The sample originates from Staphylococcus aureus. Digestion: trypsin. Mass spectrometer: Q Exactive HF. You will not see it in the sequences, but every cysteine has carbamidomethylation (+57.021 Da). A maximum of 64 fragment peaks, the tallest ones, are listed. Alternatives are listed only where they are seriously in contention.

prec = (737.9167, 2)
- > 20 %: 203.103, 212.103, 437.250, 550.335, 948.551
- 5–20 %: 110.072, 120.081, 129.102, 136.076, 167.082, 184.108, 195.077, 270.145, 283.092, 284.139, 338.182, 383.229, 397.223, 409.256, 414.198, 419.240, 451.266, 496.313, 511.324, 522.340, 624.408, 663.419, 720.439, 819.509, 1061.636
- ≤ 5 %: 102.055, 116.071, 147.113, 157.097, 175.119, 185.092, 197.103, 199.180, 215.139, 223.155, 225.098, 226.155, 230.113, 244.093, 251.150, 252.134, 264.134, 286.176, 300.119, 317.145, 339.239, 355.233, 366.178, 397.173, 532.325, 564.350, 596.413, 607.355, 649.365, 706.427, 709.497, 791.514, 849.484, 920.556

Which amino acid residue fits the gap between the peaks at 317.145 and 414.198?
Subtraction gives 97.053, which matches the residue mass of proline (P) (97.053).

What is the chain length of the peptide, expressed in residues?
The peptide has 14 residues.

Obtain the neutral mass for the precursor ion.
Multiplying (m/z − 1.00728) by 2 gives a neutral mass of 1473.819 Da.

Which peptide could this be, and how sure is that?
VLSHILGVELPNPS
ID confidence: high

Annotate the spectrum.
- 203.10: y2
- 212.10: internal-PN
- 550.34: b5
- 437.25: b4
- 948.55: b9
- 720.44: b7
- 663.42: b6
- 819.51: b8
- 522.34: a5
- 110.07: H immonium
- 414.20: y4
- 338.18: internal-LSH
- 409.26: a4
- 129.10: internal-GV-CO
- 419.24: b4-H2O
- 184.11: internal-PN-CO
- 451.27: internal-LSHI
- 1061.64: b10
- 300.12: y3-NH3
- 317.15: y3
- 225.10: internal-SH
- 185.09: y2-H2O
- 251.15: internal-HI
- 791.51: a8
- 223.16: internal-HI-CO
- 397.17: y4-NH3
- 532.33: b5-H2O
- 197.10: internal-SH-CO
- 157.10: internal-GV
- 102.06: E immonium
- 920.56: a9